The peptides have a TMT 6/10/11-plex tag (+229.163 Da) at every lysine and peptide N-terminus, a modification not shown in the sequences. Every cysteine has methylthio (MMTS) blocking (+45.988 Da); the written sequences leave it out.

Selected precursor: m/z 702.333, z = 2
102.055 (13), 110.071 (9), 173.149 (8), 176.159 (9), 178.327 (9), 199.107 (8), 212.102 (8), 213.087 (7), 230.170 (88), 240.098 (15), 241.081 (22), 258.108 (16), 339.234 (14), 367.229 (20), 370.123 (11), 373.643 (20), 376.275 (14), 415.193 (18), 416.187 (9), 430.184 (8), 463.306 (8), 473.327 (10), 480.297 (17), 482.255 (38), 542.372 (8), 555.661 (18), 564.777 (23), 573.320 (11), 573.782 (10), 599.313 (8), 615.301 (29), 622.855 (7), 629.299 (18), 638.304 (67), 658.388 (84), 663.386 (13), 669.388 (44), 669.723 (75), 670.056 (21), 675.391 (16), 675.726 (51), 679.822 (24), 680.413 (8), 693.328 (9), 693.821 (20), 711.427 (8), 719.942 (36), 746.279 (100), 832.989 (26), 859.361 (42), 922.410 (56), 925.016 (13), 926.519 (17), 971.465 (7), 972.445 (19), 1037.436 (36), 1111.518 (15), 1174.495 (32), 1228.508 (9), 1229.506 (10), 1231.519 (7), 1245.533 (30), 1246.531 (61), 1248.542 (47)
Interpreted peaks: 746.279 is b4; 230.170 is intact tag; 658.388 is y5; 922.410 is y7; 859.361 is b5; 482.255 is b2; 1037.436 is y8; 564.777 is b7(2+); 367.229 is b1; 373.643 is b4(2+); 693.821 is precursor-17(2+); 972.445 is b6; 629.299 is b8(2+); 415.193 is y3-17; 258.108 is y2-18; 1111.518 is b7-17; 339.234 is a1; 102.055 is E immonium; 693.328 is precursor-18(2+); 110.071 is H immonium; 430.184 is b5(2+)
Best candidate: HDCDLLREQ
Confidence: confident, 99%
Modified residues: only the fixed ones
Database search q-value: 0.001
Observed mass: 1402.651 Da
Cleavage: one end was not made by the enzyme
Residues whose order the peaks leave open: C3-D4

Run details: Organism: Mus musculus. Sample details: strain: C57BL/6J; material: quadriceps muscle; extract: TiO2 phosphopeptide enrichment (acetyl-lysine flow-through); sex: female; mixed groups: young, aged, aged + Corylin, pooled reference. Proteins were proteolysed with trypsin. What were the spectra measured on? Orbitrap Fusion Lumos.